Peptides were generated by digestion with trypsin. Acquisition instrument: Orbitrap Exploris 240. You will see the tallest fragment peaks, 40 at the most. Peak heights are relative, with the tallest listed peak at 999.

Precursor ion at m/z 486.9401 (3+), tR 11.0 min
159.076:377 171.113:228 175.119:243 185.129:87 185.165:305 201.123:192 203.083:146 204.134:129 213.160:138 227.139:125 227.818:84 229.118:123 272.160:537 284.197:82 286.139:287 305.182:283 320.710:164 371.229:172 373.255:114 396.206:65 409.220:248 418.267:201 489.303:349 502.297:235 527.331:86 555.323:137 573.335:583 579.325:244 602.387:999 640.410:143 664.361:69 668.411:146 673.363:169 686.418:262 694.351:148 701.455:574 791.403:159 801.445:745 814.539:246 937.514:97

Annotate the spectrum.
175.119  y1
409.220  y3
579.325  y5
694.351  y6
791.403  y7
396.206  y7^2
673.363  y12^2
171.113  b2
555.323  b5
668.411  b6
937.514  b9
664.361  y12-H2O^2
527.331  a5
640.410  a6
286.139  internal DGL

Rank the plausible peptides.
IGVREIPDGLFSR (high, 99%)
Likely interfering peptide: SALVIALTGK/2 at m/z 486.81, with b2 159.076, y2 204.134, b3 272.160, y3 305.182, b4 371.229, y4 418.267, y5 489.303, y6 602.387, y7 701.455, y8 814.539